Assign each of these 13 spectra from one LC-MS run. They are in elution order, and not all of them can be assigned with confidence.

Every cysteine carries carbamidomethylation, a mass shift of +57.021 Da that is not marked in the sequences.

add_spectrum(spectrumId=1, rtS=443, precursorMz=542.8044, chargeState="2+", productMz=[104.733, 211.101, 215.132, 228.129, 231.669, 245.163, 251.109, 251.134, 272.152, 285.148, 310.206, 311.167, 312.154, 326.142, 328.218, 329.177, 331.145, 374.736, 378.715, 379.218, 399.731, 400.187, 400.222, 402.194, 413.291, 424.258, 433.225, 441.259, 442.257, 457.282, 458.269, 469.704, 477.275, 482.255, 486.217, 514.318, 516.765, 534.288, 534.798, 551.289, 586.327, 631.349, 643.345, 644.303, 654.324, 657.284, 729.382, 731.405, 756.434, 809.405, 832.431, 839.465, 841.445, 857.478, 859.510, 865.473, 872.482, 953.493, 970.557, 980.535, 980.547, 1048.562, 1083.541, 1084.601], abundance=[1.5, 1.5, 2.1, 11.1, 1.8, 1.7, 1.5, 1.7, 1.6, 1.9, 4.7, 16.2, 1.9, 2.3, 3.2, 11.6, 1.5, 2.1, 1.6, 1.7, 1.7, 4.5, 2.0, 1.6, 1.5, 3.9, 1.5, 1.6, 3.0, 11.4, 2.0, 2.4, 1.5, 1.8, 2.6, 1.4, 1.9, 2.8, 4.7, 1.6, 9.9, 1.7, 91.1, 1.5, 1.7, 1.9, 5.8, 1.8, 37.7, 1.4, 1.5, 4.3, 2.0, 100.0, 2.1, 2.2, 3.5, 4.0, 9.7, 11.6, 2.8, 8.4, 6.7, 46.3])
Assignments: 457.282 -> y4 | 586.327 -> y5 | 643.345 -> y6 | 756.434 -> y7 | 378.715 -> y7^2+ | 857.478 -> y8 | 970.557 -> y9 | 228.129 -> b2 | 329.177 -> b3 | 442.257 -> b4 | 841.445 -> b8 | 285.148 -> y5-NH3^2+ | 839.465 -> y8-H2O | 477.275 -> y9-NH3^2+ | 311.167 -> b3-H2O | 312.154 -> b3-NH3 | 424.258 -> b4-H2O | 482.255 -> b5-NH3 | 534.288 -> precursor-NH3^2+ | 1084.601 -> precursor | 328.218 -> internal-ITL | 400.187 -> internal-GEGR
Hits:
* NITLGEGRPK: 0.70
* NITIGEGRPK: 0.30
The sequence fits with Ile and with Leu.

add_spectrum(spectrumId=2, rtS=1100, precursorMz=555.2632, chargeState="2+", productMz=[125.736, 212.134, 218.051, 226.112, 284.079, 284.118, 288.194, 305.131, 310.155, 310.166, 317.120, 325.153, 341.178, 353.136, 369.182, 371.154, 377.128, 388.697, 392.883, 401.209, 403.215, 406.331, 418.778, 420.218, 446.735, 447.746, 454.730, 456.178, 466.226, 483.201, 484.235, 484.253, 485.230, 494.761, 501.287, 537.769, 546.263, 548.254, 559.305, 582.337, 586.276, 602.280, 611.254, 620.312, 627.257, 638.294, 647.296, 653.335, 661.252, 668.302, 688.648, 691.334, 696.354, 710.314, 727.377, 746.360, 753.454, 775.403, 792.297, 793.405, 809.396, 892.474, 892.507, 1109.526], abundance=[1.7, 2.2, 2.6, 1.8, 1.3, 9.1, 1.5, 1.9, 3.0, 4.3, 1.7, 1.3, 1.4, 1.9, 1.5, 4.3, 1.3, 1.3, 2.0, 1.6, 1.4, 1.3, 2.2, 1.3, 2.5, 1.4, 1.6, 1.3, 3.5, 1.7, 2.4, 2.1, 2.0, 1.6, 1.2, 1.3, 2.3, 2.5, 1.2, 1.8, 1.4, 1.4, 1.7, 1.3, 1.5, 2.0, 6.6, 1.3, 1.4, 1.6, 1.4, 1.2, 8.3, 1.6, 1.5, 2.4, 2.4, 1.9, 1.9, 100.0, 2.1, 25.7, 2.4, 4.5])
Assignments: 696.354 -> y6 | 793.405 -> y7 | 892.474 -> y8 | 446.735 -> y8^2+ | 775.403 -> y7-H2O | 388.697 -> y7-NH3^2+ | 546.263 -> precursor-H2O^2+ | 1109.526 -> precursor | 371.154 -> internal-PADS
Hits:
* GCVPADSIYK: 0.80
* something else: 0.20

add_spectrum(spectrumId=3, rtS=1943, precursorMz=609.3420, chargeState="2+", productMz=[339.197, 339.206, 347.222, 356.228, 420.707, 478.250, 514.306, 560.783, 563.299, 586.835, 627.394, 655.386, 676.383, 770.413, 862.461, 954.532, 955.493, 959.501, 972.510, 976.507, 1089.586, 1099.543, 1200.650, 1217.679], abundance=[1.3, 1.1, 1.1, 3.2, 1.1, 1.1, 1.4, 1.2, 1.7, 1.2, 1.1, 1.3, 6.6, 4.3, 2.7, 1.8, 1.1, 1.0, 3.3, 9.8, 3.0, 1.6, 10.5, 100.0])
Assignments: 347.222 -> y3 | 563.299 -> y5 | 676.383 -> y6 | 862.461 -> y7 | 976.507 -> y8 | 1089.586 -> y9 | 356.228 -> b3 | 655.386 -> b5 | 770.413 -> b6 | 972.510 -> b8 | 339.197 -> b3-NH3 | 478.250 -> b8-NH3^2+ | 627.394 -> a5 | 1217.679 -> precursor
Hits:
* KINWLDTTVK: 0.99
Precursor error: -9.9 ppm

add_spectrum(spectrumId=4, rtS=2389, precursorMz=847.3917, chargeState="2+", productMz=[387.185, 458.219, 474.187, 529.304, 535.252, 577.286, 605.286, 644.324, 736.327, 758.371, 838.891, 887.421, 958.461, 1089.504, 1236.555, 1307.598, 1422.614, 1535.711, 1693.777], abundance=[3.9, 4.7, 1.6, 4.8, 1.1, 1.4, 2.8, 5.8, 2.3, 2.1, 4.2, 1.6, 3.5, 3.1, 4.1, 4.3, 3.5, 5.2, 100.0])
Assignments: 529.304 -> y4 | 644.324 -> y5 | 758.371 -> y6 | 887.421 -> y7 | 958.461 -> y8 | 736.327 -> b7 | 1422.614 -> b13 | 838.891 -> precursor-NH3^2+ | 1693.777 -> precursor
Hits:
* AALDAFM(ox)AENDKEPR: 0.90
Precursor error: -5.2 ppm

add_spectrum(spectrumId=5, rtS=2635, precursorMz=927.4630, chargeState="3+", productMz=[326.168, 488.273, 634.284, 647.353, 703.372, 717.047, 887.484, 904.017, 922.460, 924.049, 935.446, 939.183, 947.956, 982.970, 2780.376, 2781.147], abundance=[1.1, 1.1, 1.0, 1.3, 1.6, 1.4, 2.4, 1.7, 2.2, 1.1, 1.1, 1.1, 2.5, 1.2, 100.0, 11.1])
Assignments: 488.273 -> y5 | 703.372 -> y8 | 887.484 -> y10 | 326.168 -> b3 | 647.353 -> b12^2+ | 982.970 -> b18^2+ | 2780.376 -> precursor
Hits:
* (pyro)-QLTGKEPSKNLNPDECVALGASVQGGK: 0.60
* something else: 0.40

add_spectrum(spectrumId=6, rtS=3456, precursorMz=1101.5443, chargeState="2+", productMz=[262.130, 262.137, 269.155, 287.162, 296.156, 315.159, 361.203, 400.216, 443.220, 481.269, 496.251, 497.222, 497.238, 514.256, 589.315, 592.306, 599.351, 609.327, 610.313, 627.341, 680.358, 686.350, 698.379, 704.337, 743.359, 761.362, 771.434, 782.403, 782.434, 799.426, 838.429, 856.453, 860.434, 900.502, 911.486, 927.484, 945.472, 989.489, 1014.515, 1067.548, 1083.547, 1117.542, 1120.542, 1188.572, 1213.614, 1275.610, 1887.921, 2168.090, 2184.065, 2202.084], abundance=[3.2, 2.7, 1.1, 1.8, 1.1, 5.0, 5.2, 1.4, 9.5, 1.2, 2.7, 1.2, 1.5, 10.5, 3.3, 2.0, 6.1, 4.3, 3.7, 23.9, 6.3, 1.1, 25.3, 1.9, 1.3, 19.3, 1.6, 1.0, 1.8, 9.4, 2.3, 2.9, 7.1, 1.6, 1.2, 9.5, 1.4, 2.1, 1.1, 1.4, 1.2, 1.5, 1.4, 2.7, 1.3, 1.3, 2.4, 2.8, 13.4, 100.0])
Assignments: 262.137 -> y2 | 361.203 -> y3 | 589.315 -> y5 | 704.337 -> y6 | 761.362 -> y7 | 860.434 -> y8 | 989.489 -> y9 | 1117.542 -> y10 | 1188.572 -> y11 | 1275.610 -> y12 | 1887.921 -> y19 | 315.159 -> b3 | 443.220 -> b4 | 514.256 -> b5 | 627.341 -> b6 | 698.379 -> b7 | 799.426 -> b8 | 856.453 -> b9 | 927.484 -> b10 | 1014.515 -> b11 | 1213.614 -> b13 | 743.359 -> y7-H2O | 496.251 -> b5-H2O | 497.238 -> b5-NH3 | 609.327 -> b6-H2O | 610.313 -> b6-NH3 | 680.358 -> b7-H2O | 782.403 -> b8-NH3 | 838.429 -> b9-H2O | 1067.548 -> b12-H2O | 599.351 -> a6 | 771.434 -> a8 | 2202.084 -> precursor | 400.216 -> internal-SLQA
Hits:
* NSLQALATGASAQEVGDDIVDK: 0.99
Precursor error: -3.2 ppm

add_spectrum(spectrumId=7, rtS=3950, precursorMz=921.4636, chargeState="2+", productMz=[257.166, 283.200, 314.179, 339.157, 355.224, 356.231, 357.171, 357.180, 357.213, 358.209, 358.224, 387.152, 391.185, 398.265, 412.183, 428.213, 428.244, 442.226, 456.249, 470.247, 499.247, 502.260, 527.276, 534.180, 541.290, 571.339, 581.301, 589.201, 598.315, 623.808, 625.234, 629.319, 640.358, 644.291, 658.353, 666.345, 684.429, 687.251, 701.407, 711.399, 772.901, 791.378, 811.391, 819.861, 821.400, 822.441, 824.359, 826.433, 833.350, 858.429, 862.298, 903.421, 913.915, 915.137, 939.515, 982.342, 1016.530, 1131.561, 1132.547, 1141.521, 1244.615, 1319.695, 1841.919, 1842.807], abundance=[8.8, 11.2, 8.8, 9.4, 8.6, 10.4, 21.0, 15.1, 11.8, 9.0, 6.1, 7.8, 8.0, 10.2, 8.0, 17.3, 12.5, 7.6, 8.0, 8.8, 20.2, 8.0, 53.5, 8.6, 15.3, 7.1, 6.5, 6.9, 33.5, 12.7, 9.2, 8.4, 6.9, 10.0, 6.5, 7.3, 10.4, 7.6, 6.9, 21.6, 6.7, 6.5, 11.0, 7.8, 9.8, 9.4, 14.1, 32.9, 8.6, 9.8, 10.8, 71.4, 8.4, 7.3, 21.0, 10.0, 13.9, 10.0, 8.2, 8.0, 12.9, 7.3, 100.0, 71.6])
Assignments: 903.421 -> y8 | 1244.615 -> y11 | 456.249 -> b5 | 527.276 -> b6 | 598.315 -> b7 | 711.399 -> b8 | 826.433 -> b9 | 939.515 -> b10 | 428.244 -> y4-H2O | 629.319 -> y6-NH3 | 1841.919 -> precursor
Hits:
* VADVAAALDIPCEAELGK: 0.90
Precursor error: -6.2 ppm

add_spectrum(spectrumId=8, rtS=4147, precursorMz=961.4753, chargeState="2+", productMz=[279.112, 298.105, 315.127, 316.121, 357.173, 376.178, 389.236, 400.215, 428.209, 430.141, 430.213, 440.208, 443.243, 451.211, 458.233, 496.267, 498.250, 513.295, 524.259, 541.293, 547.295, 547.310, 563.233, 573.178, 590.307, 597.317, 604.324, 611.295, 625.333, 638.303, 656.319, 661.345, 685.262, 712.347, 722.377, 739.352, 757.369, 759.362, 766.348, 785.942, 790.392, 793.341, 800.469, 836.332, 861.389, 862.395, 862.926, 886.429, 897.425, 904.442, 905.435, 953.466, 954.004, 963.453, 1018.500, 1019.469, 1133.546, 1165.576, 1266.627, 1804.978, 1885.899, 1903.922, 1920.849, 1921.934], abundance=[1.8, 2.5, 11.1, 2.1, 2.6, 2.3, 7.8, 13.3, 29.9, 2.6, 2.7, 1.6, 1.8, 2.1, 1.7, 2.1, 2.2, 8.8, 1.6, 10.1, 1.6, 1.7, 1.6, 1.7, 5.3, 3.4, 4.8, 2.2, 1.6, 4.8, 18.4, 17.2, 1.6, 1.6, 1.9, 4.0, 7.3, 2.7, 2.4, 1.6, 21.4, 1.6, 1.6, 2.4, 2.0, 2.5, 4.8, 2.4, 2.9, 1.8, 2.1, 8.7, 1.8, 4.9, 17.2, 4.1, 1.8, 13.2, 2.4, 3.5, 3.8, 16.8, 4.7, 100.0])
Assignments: 389.236 -> y3 | 547.310 -> y5 | 604.324 -> y6 | 661.345 -> y7 | 790.392 -> y8 | 1018.500 -> y10 | 1165.576 -> y11 | 1266.627 -> y12 | 315.127 -> b3 | 428.209 -> b4 | 541.293 -> b5 | 656.319 -> b6 | 757.369 -> b7 | 904.442 -> b8 | 1019.469 -> b9 | 443.243 -> y9-H2O^2+ | 298.105 -> b3-NH3 | 524.259 -> b5-NH3 | 638.303 -> b6-H2O | 739.352 -> b7-H2O | 886.429 -> b8-H2O | 400.215 -> a4 | 1921.934 -> precursor | 357.173 -> internal-QDI
Hits:
* AQDIIDTFDIEGGGTIEK: 0.50
* AQDILDTFDIEGGGTIEK: 0.50
The sequence fits with Ile and with Leu.

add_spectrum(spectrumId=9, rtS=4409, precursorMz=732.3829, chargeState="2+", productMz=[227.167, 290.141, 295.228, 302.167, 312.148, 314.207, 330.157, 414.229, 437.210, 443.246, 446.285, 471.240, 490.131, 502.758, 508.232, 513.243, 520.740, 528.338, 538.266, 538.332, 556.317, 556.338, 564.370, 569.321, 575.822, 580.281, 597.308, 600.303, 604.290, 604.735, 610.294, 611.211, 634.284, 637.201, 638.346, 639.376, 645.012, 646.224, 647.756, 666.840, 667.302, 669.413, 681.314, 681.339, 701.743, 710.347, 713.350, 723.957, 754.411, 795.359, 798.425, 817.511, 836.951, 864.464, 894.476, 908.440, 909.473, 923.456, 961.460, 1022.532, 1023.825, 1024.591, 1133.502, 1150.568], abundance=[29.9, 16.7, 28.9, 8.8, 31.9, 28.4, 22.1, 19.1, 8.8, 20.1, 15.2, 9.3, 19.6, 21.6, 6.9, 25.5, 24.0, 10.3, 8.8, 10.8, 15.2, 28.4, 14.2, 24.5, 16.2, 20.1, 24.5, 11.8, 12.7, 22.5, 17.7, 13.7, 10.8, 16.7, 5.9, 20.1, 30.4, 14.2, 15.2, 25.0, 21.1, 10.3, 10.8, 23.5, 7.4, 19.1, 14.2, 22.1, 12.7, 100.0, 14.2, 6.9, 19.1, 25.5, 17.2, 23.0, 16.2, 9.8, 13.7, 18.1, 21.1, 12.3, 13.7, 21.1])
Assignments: 290.141 -> y2 | 437.210 -> y3 | 538.266 -> y4 | 667.302 -> y5 | 795.359 -> y6 | 908.440 -> y7 | 1150.568 -> y9 | 314.207 -> b3 | 443.246 -> b4 | 556.338 -> b5 | 669.413 -> b6 | 502.758 -> y8-NH3^2+ | 610.294 -> y10-H2O^2+ | 666.840 -> y11-H2O^2+ | 909.473 -> b8-NH3 | 528.338 -> a5
Hits:
* LLSEIIQETFDR: 0.99
Precursor error: -10.6 ppm

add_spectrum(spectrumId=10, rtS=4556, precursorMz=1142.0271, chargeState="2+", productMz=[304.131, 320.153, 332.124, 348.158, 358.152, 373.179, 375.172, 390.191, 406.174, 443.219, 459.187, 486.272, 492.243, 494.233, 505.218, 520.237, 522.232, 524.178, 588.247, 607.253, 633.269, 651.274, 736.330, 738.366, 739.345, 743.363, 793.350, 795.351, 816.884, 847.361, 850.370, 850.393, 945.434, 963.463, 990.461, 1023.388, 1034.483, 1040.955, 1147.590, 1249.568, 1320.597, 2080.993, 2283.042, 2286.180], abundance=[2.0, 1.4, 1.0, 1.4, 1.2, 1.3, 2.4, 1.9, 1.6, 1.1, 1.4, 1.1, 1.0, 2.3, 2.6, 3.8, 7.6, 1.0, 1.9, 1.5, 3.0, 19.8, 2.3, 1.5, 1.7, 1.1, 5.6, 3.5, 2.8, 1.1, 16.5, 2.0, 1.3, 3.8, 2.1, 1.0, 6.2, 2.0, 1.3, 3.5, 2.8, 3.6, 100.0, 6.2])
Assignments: 390.191 -> y4 | 736.330 -> y8 | 793.350 -> y9 | 850.370 -> y10 | 963.463 -> y11 | 1034.483 -> y12 | 1147.590 -> y13 | 816.884 -> y17^2+ | 990.461 -> y20^2+ | 2080.993 -> y21 | 304.131 -> b3 | 375.172 -> b4 | 522.232 -> b5 | 651.274 -> b6 | 1023.388 -> b9 | 1249.568 -> b11 | 1320.597 -> b12 | 945.434 -> y11-H2O | 633.269 -> b6-H2O | 2283.042 -> precursor
Hits:
* AMTAFEPDCIIALGGGSAMDAGK: 0.99
Precursor error: +0.7 ppm

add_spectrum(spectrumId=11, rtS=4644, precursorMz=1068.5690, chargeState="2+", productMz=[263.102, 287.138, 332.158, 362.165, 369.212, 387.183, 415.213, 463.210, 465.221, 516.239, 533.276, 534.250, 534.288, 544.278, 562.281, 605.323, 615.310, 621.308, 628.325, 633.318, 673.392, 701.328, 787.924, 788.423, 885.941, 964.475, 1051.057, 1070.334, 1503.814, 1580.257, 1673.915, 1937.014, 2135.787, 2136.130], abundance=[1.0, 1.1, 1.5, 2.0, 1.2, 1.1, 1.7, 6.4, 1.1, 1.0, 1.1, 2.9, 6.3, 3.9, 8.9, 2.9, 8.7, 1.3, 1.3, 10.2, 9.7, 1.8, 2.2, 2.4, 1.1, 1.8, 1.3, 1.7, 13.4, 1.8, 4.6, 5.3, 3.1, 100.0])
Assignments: 673.392 -> y6 | 788.423 -> y7 | 1503.814 -> y14 | 787.924 -> y15^2+ | 1673.915 -> y16 | 463.210 -> b4 | 562.281 -> b5 | 633.318 -> b6 | 964.475 -> b9 | 544.278 -> b5-H2O | 615.310 -> b6-H2O | 534.288 -> a5 | 605.323 -> a6 | 2136.130 -> precursor | 332.158 -> internal-PAY | 387.183 -> internal-SALD
Hits:
* TVFDVAPAYLSALDGAELRK: 0.90
Precursor error: -1.3 ppm

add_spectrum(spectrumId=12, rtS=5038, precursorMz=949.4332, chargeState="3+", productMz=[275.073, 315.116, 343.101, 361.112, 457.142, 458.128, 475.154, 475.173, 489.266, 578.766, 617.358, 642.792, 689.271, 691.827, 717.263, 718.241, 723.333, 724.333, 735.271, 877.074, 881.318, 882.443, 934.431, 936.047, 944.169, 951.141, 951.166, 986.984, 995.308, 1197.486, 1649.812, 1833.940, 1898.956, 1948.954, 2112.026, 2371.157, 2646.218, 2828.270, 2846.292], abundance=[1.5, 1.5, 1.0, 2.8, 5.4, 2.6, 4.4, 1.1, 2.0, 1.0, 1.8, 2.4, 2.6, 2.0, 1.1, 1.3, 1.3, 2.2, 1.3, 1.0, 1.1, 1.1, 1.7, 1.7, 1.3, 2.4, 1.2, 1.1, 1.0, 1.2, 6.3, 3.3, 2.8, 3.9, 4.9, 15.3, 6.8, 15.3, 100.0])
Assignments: 489.266 -> y4 | 617.358 -> y5 | 691.827 -> y11^2+ | 1649.812 -> y14 | 1833.940 -> y16 | 1948.954 -> y17 | 2112.026 -> y18 | 2646.218 -> y22 | 361.112 -> b3 | 475.154 -> b4 | 735.271 -> b6 | 1197.486 -> b10 | 343.101 -> b3-H2O | 457.142 -> b4-H2O | 458.128 -> b4-NH3 | 717.263 -> b6-H2O | 718.241 -> b6-NH3 | 881.318 -> b7-NH3 | 2846.292 -> precursor | 723.333 -> internal-PYYDAL
Hits:
* EACNPYYDALPAVVQEYMDKVNEK: 0.90
Precursor error: -5.7 ppm

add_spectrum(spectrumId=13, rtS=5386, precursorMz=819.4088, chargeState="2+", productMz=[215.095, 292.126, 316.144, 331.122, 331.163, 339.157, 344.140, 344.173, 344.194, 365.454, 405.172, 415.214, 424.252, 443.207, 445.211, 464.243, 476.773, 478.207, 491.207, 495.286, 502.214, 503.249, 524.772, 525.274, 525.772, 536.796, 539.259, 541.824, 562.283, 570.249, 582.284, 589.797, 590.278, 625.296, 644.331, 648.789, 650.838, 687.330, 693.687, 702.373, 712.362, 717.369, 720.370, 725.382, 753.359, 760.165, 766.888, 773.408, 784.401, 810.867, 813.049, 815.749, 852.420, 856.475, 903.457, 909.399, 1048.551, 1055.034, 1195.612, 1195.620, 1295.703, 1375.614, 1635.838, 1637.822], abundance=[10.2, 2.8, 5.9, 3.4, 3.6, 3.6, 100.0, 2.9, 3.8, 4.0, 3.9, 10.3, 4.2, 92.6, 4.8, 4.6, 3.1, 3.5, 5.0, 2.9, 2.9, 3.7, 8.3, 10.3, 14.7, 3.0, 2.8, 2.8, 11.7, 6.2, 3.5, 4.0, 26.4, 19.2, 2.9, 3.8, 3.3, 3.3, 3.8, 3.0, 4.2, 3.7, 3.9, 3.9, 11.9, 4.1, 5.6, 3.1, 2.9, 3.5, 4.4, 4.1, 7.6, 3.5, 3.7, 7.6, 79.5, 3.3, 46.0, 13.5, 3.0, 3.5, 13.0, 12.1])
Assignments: 625.296 -> y5 | 753.359 -> y6 | 852.420 -> y7 | 1048.551 -> y9 | 524.772 -> y9^2+ | 1195.620 -> y10 | 712.362 -> y12^2+ | 344.140 -> b3 | 443.207 -> b4 | 590.278 -> b5 | 687.330 -> b6 | 589.797 -> y10-NH3^2+ | 316.144 -> a3 | 415.214 -> a4 | 562.283 -> a5 | 344.194 -> internal-VFP | 424.252 -> internal-PVVQ | 478.207 -> internal-QAMF | 495.286 -> internal-PVVQA | 525.274 -> y9^2+ isotope
Hits:
* DVEVFPVVQAMFEK: 0.99
Precursor error: -8.6 ppm

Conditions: Digestion protease: trypsin.